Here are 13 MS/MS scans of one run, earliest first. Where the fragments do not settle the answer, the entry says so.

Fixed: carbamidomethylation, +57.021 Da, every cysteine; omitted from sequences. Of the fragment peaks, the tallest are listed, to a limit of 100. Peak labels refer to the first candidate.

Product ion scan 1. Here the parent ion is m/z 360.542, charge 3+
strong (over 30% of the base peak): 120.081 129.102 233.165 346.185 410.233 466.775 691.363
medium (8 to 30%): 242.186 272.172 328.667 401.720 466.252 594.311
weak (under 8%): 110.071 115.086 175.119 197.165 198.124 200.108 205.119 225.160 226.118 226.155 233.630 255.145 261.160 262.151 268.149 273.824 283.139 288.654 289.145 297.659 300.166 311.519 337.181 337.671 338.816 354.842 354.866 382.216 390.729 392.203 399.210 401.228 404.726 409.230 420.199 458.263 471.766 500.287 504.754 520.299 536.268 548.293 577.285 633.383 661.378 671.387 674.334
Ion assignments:
* 110.071 = imm. H
* 120.081 = imm. F
* 175.119 = y1
* 198.124 = int. PQ-CO
* 205.119 = y3^2
* 226.118 = int. PQ
* 226.155 = int. KP
* 233.165 = a2
* 233.630 = y4^2
* 242.186 = int. LK
* 255.145 = y2-NH3
* 261.160 = b2
* 272.172 = y2
* 273.824 = y7^3
* 283.139 = int. PQG
* 289.145 = y5-NH3^2
* 297.659 = y5^2
* 311.519 = y8^3
* 337.671 = y6-NH3^2
* 346.185 = y6^2
* 354.866 = precursor-NH3^3
* 392.203 = y3-NH3
* 401.720 = y7-NH3^2
* 404.726 = b7^2
* 409.230 = y3
* 410.233 = y7^2
* 420.199 = int. PQGH
* 458.263 = y8-NH3^2
* 466.252 = y4
* 466.775 = y8^2
* 577.285 = y5-NH3
* 594.311 = y5
* 671.387 = b6
* 674.334 = y6-NH3
* 691.363 = y6
Peptide matches: {"FLKPQGHPR": "99%"}
Modified residues: none | Neutral mass: 1078.604 Da

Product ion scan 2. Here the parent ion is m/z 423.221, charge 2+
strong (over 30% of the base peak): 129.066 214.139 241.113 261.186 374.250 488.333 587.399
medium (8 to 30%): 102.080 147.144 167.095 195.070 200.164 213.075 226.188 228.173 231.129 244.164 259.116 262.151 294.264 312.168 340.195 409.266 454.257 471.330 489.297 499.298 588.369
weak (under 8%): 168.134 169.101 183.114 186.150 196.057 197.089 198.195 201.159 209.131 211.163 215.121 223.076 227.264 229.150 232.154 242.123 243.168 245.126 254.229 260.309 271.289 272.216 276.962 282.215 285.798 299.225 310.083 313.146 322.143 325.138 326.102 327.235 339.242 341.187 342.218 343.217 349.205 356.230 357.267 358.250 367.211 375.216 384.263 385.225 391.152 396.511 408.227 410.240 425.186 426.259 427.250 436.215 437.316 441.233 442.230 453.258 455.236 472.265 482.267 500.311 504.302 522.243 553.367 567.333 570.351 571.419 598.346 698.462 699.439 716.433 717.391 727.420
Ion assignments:
* 356.230 = y3-H2O
Peptide matches: {"EEVNINK": "60%"}
Neutral mass: 844.427 Da

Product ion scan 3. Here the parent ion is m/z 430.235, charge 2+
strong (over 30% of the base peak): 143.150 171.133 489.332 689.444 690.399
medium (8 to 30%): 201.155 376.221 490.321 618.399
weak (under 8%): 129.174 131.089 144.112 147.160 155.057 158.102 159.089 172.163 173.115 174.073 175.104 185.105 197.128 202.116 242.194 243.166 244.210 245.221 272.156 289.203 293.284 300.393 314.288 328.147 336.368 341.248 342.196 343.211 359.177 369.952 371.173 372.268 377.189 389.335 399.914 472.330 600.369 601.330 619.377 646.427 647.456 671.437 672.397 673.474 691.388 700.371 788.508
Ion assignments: nothing assigned
Peptide matches: {"AVAELSNR": "60%"}
Neutral mass: 858.455 Da

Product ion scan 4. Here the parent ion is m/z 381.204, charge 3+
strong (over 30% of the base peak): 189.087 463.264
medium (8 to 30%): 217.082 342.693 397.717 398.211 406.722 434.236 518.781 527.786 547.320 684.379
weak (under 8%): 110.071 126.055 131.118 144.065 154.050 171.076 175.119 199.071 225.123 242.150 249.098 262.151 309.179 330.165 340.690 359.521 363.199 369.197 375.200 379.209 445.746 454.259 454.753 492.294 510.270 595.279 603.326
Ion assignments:
* 110.071 = imm. H
* 175.119 = y1
* 189.087 = a2
* 199.071 = b2-H2O
* 217.082 = b2
* 242.150 = int. LQ
* 262.151 = y2
* 309.179 = y8^3
* 330.165 = b3
* 342.693 = y6^2
* 363.199 = y3
* 375.200 = precursor-H2O^3
* 379.209 = int. LQH
* 397.717 = y7-H2O^2
* 398.211 = y7-NH3^2
* 406.722 = y7^2
* 434.236 = y4
* 454.259 = y8-H2O^2
* 454.753 = y8-NH3^2
* 463.264 = y8^2
* 492.294 = int. LQHL
* 518.781 = y9-H2O^2
* 527.786 = y9^2
* 547.320 = y5
* 595.279 = b5
* 684.379 = y6
Peptide matches: {"SELQHLATSR": "99%"}
Modified residues: none | Neutral mass: 1140.590 Da

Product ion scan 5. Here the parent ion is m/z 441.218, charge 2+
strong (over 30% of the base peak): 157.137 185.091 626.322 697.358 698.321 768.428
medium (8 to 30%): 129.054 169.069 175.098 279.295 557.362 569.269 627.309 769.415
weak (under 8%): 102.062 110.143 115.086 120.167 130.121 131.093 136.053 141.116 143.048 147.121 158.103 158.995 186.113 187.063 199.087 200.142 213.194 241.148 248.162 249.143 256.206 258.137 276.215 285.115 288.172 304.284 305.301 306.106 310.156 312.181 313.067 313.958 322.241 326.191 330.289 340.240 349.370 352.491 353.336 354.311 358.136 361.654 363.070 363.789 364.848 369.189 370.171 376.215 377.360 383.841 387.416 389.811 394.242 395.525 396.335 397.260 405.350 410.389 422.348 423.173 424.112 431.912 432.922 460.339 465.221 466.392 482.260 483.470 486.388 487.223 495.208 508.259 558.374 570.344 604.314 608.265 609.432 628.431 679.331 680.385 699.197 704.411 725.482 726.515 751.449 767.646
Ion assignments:
* 608.265 = y5-H2O
Peptide matches: {"LAAGSCFR": "60%"}
Neutral mass: 880.421 Da

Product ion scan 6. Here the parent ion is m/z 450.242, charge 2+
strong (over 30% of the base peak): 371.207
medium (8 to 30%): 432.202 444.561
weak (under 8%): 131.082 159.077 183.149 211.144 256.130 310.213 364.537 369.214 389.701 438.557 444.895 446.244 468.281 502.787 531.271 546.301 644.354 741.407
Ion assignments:
* 131.082 = a2
* 159.077 = b2
* 183.149 = int. PL-CO
* 211.144 = int. PL
* 256.130 = b3
* 310.213 = int. PLV
* 369.214 = b4
* 371.207 = y6^2
* 432.202 = y3
* 468.281 = b5
* 531.271 = y4
* 644.354 = y5
* 741.407 = y6
Peptide matches: {"SAPLVPCR": "98%"}
Modified residues: only the fixed ones | Neutral mass: 898.469 Da

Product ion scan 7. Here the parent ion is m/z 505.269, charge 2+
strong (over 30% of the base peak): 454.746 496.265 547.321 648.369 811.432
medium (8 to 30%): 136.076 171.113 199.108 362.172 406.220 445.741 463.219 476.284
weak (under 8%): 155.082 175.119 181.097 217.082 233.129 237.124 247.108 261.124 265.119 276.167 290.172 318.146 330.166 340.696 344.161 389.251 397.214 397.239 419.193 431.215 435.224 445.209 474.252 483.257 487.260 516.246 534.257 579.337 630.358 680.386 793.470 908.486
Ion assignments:
* 136.076 = imm. Y
* 171.113 = a2
* 175.119 = y1
* 181.097 = b2-H2O
* 199.108 = b2
* 233.129 = int. PY-CO
* 237.124 = int. YT-CO
* 247.108 = int. YT-H2O
* 261.124 = int. PY
* 265.119 = int. YT
* 276.167 = y2
* 344.161 = b3-H2O
* 362.172 = b3
* 389.251 = y3
* 397.214 = y7-H2O^2
* 406.220 = y7^2
* 435.224 = a4
* 445.209 = b4-H2O
* 445.741 = y8-H2O^2
* 454.746 = y8^2
* 463.219 = b4
* 476.284 = y4
* 496.265 = precursor-H2O^2
* 516.246 = b5-H2O
* 534.257 = b5
* 547.321 = y5
* 630.358 = y6-H2O
* 648.369 = y6
* 811.432 = y7
* 908.486 = y8
Peptide matches: {"TPYTASLTR": "99%"}
Modified residues: none | Neutral mass: 1008.523 Da

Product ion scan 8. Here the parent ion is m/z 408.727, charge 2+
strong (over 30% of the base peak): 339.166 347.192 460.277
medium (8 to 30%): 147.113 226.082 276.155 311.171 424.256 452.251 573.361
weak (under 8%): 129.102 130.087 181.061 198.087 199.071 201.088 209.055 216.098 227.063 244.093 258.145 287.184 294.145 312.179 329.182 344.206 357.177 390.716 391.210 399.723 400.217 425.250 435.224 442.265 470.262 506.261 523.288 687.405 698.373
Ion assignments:
* 129.102 = y1-H2O
* 130.087 = y1-NH3
* 147.113 = y1
* 201.088 = int. AE
* 216.098 = a2
* 226.082 = b2-H2O
* 244.093 = b2
* 258.145 = y2-H2O
* 276.155 = y2
* 287.184 = y5^2
* 329.182 = a3
* 339.166 = b3-H2O
* 344.206 = y6^2
* 347.192 = y3
* 357.177 = b3
* 399.723 = precursor-H2O^2
* 400.217 = precursor-NH3^2
* 442.265 = y4-H2O
* 452.251 = b4-H2O
* 460.277 = y4
* 470.262 = b4
* 523.288 = b5-H2O
* 573.361 = y5
* 687.405 = y6
Peptide matches: {"ENLLAEK": "99%"}
Modified residues: none | Neutral mass: 815.439 Da

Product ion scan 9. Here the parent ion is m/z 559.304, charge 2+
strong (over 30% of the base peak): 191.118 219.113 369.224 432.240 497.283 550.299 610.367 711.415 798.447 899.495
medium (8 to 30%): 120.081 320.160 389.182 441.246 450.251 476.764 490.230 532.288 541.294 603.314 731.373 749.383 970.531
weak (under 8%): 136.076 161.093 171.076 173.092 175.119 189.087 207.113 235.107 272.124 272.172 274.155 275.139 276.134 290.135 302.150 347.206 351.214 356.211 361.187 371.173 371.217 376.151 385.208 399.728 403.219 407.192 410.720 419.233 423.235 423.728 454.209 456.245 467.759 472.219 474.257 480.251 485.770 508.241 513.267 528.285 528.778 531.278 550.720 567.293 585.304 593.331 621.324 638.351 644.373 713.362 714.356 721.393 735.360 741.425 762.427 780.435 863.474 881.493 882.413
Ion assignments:
* 120.081 = imm. F
* 161.093 = int. TS-CO
* 171.076 = int. TS-H2O
* 173.092 = int. AT
* 175.119 = y1
* 189.087 = int. TS
* 191.118 = a2
* 219.113 = b2
* 272.124 = int. TST-H2O
* 272.172 = y2
* 290.135 = int. TST
* 302.150 = b3-H2O
* 320.160 = b3
* 347.206 = y6-H2O^2
* 351.214 = y3-H2O
* 356.211 = y6^2
* 369.224 = y3
* 389.182 = b4-H2O
* 399.728 = y7^2
* 403.219 = int. TSTI
* 407.192 = b4
* 441.246 = y8-H2O^2
* 450.251 = y8^2
* 476.764 = y9-H2O^2
* 485.770 = y9^2
* 490.230 = b5-H2O
* 497.283 = y4
* 508.241 = b5
* 550.299 = precursor-H2O^2
* 593.331 = a6
* 603.314 = b6-H2O
* 610.367 = y5
* 621.324 = b6
* 711.415 = y6
* 721.393 = a7
* 731.373 = b7-H2O
* 749.383 = b7
* 780.435 = y7-H2O
* 798.447 = y7
* 899.495 = y8
* 970.531 = y9
Peptide matches: {"FATSTIQPPR": "99%"}
Modified residues: none | Neutral mass: 1116.593 Da

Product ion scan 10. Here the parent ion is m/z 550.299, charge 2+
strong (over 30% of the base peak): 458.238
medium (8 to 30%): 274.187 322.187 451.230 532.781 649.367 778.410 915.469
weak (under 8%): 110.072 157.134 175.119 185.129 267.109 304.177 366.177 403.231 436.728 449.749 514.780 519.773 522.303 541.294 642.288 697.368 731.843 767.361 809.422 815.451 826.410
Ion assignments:
* 110.072 = imm. H
* 157.134 = a2
* 175.119 = y1
* 185.129 = b2
* 267.109 = int. HE
* 274.187 = y2
* 304.177 = b3-H2O
* 322.187 = b3
* 366.177 = int. HEV
* 403.231 = y3
* 451.230 = b4
* 458.238 = y7^2
* 514.780 = y8^2
* 541.294 = precursor-H2O^2
* 649.367 = y5
* 697.368 = b6
* 778.410 = y6
* 826.410 = b7
* 915.469 = y7
Peptide matches: {"AIHEVFEVR": "99%"}
Modified residues: none | Neutral mass: 1098.583 Da

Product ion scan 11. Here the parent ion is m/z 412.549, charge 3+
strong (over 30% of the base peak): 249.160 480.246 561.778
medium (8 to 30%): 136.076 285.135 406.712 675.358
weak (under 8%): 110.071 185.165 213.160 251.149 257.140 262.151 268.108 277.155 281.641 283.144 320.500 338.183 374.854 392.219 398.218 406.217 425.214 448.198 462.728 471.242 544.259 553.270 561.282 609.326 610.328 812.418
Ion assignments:
* 110.071 = imm. H
* 136.076 = imm. Y
* 249.160 = a2
* 251.149 = int. HL
* 257.140 = int. FH-CO
* 262.151 = y2
* 277.155 = b2
* 281.641 = y4^2
* 285.135 = int. FH
* 320.500 = y7^3
* 338.183 = y5^2
* 374.854 = y8^3
* 398.218 = int. FHL
* 406.217 = b6^2
* 406.712 = y6^2
* 425.214 = y3
* 448.198 = int. YFH
* 471.242 = y7-H2O^2
* 480.246 = y7^2
* 544.259 = y4-H2O
* 553.270 = y8-NH3^2
* 561.282 = b4
* 561.778 = y8^2
* 675.358 = y5
* 812.418 = y6
Peptide matches: {"LYFHLHYSR": "99%"}
Modified residues: none | Neutral mass: 1234.625 Da

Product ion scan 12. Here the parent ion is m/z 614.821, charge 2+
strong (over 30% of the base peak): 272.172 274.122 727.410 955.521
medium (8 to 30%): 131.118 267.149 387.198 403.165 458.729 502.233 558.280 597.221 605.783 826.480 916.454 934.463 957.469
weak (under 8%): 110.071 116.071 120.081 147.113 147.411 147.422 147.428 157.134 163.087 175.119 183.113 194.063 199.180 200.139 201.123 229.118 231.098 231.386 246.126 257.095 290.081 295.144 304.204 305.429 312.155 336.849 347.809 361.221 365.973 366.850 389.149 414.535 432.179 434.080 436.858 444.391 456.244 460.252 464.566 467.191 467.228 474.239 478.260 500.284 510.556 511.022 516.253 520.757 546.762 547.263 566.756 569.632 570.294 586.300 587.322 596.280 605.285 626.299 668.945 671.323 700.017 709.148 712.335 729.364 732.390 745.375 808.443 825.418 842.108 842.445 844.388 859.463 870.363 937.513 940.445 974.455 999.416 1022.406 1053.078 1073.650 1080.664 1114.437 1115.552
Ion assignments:
* 175.119 = y1
* 201.123 = int. EV-CO
* 229.118 = int. EV
* 246.126 = a2
* 272.172 = y2
* 274.122 = b2
* 290.081 = int. CE
* 387.198 = y3
* 389.149 = int. CEV
* 403.165 = b3
* 456.244 = int. EVLN
* 474.239 = a4
* 478.260 = y8^2
* 500.284 = y4
* 502.233 = b4
* 558.280 = y9^2
* 712.335 = b6-NH3
* 727.410 = y6
* 729.364 = b6
* 825.418 = b7-NH3
* 826.480 = y7
* 842.445 = b7
* 937.513 = y8-H2O
* 940.445 = b8-NH3
* 955.521 = y8
* 957.469 = b8
* 1115.552 = y9
Peptide matches: {"LCEVLNLDPR": "99%"}
Modified residues: only the fixed ones | Neutral mass: 1227.627 Da

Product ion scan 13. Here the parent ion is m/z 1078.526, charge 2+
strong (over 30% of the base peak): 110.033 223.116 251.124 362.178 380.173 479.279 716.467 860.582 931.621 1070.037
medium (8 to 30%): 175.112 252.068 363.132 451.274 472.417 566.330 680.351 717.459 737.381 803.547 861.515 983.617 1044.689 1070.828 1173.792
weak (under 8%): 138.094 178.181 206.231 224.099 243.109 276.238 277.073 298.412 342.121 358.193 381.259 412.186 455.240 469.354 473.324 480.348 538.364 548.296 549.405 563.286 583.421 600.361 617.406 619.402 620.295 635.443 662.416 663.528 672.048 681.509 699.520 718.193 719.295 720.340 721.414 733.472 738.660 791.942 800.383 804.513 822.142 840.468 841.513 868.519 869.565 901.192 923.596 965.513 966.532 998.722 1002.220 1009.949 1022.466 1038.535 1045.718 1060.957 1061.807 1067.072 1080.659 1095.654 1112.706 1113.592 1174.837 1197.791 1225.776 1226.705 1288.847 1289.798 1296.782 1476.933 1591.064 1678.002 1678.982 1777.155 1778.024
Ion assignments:
* 362.178 = b3-H2O
* 720.340 = b7-NH3
Peptide matches: {"HLEVSNGMDELAGSPFPVTR": "60%"}
Neutral mass: 2155.037 Da

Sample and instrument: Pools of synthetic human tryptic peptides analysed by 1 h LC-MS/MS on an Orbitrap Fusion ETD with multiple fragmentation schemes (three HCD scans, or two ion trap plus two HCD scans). Recorded for this sample: run type: standard. Acquired with HCD fragmentation. Material: synthetic peptides.